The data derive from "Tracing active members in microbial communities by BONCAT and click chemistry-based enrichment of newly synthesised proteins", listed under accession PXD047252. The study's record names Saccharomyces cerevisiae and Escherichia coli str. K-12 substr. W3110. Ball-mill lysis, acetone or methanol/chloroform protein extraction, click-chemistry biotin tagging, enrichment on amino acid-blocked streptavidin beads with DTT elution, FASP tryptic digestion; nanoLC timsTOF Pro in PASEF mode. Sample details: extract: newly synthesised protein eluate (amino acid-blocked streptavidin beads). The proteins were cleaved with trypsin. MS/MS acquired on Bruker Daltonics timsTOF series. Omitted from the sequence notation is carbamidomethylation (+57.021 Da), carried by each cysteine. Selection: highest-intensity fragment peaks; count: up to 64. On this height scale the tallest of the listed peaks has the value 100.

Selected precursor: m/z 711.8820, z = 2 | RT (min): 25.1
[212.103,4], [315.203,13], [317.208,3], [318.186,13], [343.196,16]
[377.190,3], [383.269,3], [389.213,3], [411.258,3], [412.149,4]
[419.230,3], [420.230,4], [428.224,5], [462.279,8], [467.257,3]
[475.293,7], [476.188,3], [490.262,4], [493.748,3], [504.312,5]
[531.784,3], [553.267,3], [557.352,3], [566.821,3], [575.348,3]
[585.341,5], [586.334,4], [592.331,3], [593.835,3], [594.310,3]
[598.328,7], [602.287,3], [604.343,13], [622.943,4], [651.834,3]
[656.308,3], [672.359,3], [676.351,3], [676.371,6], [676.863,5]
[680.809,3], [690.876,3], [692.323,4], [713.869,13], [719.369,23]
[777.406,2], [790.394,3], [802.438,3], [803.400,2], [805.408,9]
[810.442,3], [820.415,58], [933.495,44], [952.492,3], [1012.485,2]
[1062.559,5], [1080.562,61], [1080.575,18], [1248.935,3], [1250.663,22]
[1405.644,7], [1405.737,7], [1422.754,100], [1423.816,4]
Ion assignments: 475.293 y4 | 604.343 y5 +E | 719.369 y6 +D | 820.415 y7 +T | 933.495 y8 +L | 467.257 y8(2+) | 1080.562 y9 +F | 1250.663 y11 +GL | 676.371 y12(2+) +T | 343.196 b4 | 490.262 b5 +F | 586.334 y5-H2O | 803.400 y7-NH3 | 1062.559 y9-H2O | 531.784 y9-H2O(2+) | 212.103 b3-H2O | 585.341 b6-H2O | 315.203 a4 | 1422.754 precursor | 419.230 internal-TGLF
Suggested sequence: ATGLFLTDETARK, confident
Modifications: none | Monoisotopic mass: 1421.7514 Da | Error: -1.4 ppm | Explained intensity: 67% | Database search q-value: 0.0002 | Taxon: Escherichia coli | Order not shown by the fragments: G3-L4, T10-K13